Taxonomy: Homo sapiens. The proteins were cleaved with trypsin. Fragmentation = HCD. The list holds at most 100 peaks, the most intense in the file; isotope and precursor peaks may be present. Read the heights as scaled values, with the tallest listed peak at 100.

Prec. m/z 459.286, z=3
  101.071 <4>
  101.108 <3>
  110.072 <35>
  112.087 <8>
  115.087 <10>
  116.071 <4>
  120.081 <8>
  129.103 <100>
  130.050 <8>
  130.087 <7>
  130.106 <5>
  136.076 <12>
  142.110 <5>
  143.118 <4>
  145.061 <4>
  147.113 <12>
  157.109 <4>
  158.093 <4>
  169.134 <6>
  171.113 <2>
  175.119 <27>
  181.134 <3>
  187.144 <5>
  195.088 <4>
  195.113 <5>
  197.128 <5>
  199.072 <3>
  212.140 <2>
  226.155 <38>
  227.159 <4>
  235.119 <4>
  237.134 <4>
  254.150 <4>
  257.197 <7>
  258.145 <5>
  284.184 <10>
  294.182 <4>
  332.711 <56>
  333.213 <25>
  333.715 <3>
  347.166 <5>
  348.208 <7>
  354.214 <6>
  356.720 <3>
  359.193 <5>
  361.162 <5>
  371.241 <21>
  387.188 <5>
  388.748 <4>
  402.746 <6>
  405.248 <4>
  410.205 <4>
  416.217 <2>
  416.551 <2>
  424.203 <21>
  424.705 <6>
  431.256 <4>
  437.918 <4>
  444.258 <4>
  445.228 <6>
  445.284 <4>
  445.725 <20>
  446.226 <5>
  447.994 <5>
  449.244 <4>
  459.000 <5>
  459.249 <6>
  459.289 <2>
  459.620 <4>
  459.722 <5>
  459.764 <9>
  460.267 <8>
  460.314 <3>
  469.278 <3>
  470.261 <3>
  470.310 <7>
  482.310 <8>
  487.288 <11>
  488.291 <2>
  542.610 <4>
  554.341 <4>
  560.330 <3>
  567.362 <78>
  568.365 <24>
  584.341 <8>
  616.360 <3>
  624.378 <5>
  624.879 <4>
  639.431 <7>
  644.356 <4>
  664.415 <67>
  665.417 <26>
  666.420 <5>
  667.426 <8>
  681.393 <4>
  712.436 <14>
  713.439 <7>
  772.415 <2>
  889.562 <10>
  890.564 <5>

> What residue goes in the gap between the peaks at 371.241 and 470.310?
Gap of 99.069 observed, consistent with residue mass 99.068 for valine (V).

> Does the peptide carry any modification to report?
No, none.

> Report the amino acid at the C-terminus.
Arginine, i.e. R.

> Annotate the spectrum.
101.108 is a1, 112.087 is imm. R-NH3, 129.103 is b2²⁺, 157.109 is y1-H2O, 158.093 is y1-NH3, 169.134 is internal-PV-CO, 171.113 is b3-NH3²⁺, 175.119 is y1, 195.113 is internal-PP, 197.128 is internal-PV, 226.155 is internal-PK, 227.159 is internal-PK iso1, 257.197 is b2, 284.184 is y5²⁺, 294.182 is internal-PPV, 332.711 is y6²⁺, 333.213 is y6²⁺ iso1, 333.715 is y6²⁺ iso2, 348.208 is b6-NH3²⁺, 354.214 is y3-NH3, 356.720 is b6²⁺, 359.193 is internal-KTE, 371.241 is y3, 405.248 is b7²⁺, 445.284 is y8²⁺, 459.289 is p³⁺, 469.278 is b4-H2O, 470.261 is b4-NH3, 470.310 is y4, 487.288 is b4, 488.291 is b4 iso1, 560.330 is y10²⁺, 567.362 is y5, 568.365 is y5 iso1, 584.341 is b5, 624.378 is y11²⁺, 624.879 is y11²⁺ iso1, 664.415 is y6, 665.417 is y6 iso1, 666.420 is y6 iso2, 712.436 is b6, 713.439 is b6 iso1, 889.562 is y8, 890.564 is y8 iso1

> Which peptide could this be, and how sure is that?
KKTEPKPPVPVR (confident, 99%)

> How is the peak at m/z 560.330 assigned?
It is y10²⁺ at m/z 560.330: the last 10 residues (TEPKPPVPVR), charge 2+.

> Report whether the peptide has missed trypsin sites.
Total missed: 2 (after K1 and K2).

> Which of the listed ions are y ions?
y1, y3, y4, y5, y6, y8, y10 and y11.